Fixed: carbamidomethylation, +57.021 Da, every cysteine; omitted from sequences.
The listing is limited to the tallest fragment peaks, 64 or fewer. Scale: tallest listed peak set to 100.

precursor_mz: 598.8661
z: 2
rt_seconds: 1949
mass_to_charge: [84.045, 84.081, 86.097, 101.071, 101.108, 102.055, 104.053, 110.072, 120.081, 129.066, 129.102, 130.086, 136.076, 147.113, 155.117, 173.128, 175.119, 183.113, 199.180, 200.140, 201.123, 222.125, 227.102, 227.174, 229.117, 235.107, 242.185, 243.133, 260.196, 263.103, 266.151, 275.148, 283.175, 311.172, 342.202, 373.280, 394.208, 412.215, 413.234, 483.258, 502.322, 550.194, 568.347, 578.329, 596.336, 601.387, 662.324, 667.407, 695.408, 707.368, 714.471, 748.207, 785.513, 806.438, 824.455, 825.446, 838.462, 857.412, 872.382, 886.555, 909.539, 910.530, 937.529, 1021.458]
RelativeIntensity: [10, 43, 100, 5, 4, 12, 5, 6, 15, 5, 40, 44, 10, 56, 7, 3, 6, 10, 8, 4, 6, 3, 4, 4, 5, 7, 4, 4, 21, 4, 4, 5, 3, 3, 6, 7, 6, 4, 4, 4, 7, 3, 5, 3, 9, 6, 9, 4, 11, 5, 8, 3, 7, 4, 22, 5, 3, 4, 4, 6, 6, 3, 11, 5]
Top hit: [+27.9949]-NNLIILDIIK [0.90]
Mods: formylation on the N-terminus
Chemical formula: C55H97N13O16
Intensity explained: 65%
Source protein: separase (PF3D7_0809600, C0H4T3)
Protein positions: 3759-3768
Taxon: Plasmodium falciparum
Fragment matches: 84.081 = Imm-K-NH3, 86.097 = Imm-L/I, 101.108 = Imm-K, 129.102 = y1-H2O, 130.086 = y1-NH3, 147.113 = y1, 199.180 = int(LI-CO), 201.123 = int(LD-CO), 227.174 = int(LI), 229.117 = int(LD), 242.185 = y2-H2O, 260.196 = y2, 342.202 = int(ILD), 373.280 = y3, 483.258 = b4, 568.347 = a5, 578.329 = b5-H2O, 596.336 = b5, 601.387 = y5, 714.471 = y6, 806.438 = b7-H2O, 824.455 = b7, 909.539 = a8, 937.529 = b8

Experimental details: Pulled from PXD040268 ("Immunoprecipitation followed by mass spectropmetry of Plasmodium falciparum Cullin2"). Material from Plasmodium falciparum 3D7 was analysed. Experimental condition: material: asexual blood-stage parasites (saponin-isolated); genotype: PfCullin-2-cDDHA knock-in (HA-tagged); treatment: bait PfCullin-2-HA; extract: anti-HA immunoprecipitate. Proteolysis was carried out with trypsin. Run on Q Exactive HF, fragmented with HCD.